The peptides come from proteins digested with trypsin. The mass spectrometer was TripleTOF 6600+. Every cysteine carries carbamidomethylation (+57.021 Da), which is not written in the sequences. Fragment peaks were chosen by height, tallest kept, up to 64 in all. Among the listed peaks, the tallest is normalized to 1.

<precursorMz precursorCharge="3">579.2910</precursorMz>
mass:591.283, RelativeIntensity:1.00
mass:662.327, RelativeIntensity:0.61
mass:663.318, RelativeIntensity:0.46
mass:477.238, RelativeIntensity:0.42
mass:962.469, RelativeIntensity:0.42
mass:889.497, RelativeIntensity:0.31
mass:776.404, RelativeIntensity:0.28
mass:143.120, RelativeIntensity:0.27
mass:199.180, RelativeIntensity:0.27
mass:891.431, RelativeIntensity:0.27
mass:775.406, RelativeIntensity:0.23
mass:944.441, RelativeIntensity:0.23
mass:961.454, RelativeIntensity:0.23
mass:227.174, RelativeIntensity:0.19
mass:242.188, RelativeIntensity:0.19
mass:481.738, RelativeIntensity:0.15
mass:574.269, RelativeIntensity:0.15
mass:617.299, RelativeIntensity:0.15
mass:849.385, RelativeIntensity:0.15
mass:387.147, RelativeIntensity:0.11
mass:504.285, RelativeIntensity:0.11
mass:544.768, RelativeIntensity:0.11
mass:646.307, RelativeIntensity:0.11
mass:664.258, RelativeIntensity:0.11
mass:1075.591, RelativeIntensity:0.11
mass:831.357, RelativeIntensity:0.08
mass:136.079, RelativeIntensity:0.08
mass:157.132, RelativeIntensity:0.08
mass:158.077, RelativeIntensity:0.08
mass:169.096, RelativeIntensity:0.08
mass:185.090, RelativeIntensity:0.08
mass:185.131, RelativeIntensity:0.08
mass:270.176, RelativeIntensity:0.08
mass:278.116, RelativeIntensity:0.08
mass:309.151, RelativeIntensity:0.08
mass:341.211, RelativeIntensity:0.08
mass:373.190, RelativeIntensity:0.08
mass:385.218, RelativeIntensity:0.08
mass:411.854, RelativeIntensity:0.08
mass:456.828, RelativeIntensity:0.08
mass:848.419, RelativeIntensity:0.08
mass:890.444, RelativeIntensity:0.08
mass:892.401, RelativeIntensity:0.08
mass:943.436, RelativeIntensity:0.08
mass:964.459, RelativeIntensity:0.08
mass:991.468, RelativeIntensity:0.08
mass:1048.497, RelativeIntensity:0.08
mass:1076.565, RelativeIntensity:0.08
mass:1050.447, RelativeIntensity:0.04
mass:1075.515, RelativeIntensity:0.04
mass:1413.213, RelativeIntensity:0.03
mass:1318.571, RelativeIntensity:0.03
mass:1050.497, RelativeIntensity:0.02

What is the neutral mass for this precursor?
Take the m/z, subtract 1.00728, multiply what remains by 3, and you get 1734.851 Da.

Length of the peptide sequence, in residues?
16 residues long.

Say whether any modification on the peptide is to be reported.
No modifications to list.

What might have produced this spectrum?
IIYNPSSDALANSNTR
Est. probability: 99%

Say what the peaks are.
y5	591.283
y6	662.327
y4	477.238
a2	199.180
b7	775.406
b9-NH3	944.441
b9	961.454
b2	227.174
y5-NH3	574.269
PSSD internal	387.147
b4	504.285
PS internal	185.090
y3-NH3	373.190
b9-H2O	943.436
y10	1048.497

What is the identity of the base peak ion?
Peak m/z 591.283 -> y5: the last 5 residues (NSNTR), charge 1+.

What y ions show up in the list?
y4, y5, y6 and y10.

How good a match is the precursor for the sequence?
Compared with the calculated m/z (579.2918), the error amounts to -1.4 ppm.